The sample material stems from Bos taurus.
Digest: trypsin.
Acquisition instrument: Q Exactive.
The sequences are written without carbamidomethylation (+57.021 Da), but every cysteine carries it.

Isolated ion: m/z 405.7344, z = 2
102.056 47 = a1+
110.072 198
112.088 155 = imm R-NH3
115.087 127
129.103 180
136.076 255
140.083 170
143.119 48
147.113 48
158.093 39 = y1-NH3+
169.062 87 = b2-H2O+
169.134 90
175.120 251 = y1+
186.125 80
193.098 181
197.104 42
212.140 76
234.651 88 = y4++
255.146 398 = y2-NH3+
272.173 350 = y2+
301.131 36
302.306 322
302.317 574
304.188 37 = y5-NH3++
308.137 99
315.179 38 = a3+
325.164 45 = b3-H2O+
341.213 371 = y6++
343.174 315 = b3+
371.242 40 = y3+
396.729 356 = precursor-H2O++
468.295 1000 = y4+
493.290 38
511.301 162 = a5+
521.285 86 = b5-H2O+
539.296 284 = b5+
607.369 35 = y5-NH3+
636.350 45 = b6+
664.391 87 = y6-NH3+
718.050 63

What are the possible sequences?
- EGRPVPR (99%)

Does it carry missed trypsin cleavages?
None present.